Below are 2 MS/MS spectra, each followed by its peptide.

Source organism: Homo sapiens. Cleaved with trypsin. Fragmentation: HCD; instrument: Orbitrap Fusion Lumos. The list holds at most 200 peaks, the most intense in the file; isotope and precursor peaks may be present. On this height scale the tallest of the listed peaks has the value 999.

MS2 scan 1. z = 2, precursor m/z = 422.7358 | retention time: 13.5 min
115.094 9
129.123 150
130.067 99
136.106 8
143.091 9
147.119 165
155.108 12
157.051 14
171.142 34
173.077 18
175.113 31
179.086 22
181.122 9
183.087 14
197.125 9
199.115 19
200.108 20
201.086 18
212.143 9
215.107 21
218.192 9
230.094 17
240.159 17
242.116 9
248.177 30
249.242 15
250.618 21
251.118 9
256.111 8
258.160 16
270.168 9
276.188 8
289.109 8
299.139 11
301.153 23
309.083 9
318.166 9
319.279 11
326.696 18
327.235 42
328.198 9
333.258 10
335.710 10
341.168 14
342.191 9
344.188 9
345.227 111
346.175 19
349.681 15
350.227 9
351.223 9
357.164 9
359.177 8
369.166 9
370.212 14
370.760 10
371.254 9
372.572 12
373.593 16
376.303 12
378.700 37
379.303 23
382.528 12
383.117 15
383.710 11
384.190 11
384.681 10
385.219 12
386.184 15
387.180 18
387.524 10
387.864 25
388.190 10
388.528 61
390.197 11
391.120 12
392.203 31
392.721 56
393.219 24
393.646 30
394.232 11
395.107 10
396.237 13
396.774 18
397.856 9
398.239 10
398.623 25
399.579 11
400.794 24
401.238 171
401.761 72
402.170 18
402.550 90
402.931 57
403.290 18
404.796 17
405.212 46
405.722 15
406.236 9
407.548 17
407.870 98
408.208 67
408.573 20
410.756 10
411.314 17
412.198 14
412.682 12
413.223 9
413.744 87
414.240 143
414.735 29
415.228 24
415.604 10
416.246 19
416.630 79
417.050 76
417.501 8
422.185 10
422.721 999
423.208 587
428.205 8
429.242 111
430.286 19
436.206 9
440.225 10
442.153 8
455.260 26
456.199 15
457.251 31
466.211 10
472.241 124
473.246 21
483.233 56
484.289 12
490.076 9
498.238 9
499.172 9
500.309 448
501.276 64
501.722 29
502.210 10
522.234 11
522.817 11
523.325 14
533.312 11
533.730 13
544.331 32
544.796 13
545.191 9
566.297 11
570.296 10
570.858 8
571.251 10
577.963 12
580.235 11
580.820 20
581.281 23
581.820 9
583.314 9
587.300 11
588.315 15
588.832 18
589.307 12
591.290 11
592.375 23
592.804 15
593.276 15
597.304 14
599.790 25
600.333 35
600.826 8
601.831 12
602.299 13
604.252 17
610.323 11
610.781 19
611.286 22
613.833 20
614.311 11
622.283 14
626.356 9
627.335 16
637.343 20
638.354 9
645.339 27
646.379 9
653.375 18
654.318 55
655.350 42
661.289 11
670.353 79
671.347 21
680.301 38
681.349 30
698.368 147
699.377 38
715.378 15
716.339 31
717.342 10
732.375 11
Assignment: KANDALGR
Conf.: 90%
Peak assignments: 175.113 y1 | 215.107 b4^2+ | 242.116 b5-17^2+ | 250.618 b5^2+ | 251.118 b5^2+ M+1 | 328.198 y3-17 | 345.227 y3 | 349.681 y7-18^2+ | 413.744 p-18^2+ | 416.246 y4 | 483.233 b5-17 | 627.335 y6-18 | 645.339 y6 | 670.353 b7 | 671.347 b7 M+1 | 698.368 y7-18 | 699.377 y7-18 M+1 | 716.339 y7 | 717.342 y7 M+1

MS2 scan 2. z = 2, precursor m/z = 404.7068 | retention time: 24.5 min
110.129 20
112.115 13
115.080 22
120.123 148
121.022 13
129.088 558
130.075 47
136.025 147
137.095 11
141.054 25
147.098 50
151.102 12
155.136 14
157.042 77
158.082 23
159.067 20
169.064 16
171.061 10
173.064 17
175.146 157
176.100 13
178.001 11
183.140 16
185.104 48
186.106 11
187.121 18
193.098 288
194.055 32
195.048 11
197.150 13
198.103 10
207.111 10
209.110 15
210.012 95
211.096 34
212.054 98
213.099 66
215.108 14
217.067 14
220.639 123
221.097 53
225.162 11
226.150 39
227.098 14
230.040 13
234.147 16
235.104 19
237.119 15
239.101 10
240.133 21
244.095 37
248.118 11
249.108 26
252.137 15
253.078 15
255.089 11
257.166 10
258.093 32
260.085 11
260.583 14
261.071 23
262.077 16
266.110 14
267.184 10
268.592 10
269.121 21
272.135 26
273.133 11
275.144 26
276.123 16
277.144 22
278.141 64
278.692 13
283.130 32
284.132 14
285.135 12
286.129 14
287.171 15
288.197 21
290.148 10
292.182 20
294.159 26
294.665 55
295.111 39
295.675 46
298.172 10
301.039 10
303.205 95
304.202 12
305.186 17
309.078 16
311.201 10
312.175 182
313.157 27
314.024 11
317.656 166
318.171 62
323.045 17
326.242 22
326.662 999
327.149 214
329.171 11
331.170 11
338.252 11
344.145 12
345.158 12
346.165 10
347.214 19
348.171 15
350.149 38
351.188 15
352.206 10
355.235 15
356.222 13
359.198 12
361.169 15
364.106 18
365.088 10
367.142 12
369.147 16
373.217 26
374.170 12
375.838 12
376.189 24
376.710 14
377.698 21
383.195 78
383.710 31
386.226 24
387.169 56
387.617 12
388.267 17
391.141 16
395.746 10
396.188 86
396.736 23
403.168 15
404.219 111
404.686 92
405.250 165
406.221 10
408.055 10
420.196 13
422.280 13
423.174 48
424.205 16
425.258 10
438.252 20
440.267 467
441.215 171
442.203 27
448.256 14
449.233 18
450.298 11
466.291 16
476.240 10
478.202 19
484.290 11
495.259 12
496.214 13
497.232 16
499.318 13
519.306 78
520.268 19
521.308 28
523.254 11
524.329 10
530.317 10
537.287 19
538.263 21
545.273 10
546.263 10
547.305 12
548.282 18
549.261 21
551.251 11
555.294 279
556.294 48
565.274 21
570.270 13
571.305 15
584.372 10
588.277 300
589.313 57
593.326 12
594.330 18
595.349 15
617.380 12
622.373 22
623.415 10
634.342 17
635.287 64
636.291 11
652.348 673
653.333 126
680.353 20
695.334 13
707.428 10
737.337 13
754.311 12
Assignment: GVPNEHR
Conf.: 99%
Peak assignments: 226.150 a3 | 269.121 y4-18^2+ | 278.141 y4^2+ | 312.175 y2 | 317.656 b6^2+ | 326.662 y5^2+ | 376.189 y6^2+ | 396.188 p-17^2+ | 424.205 y3-17 | 441.215 y3 | 478.202 internal PNEH | 497.232 b5 | 635.287 y5-17 | 636.291 y5-17 M+1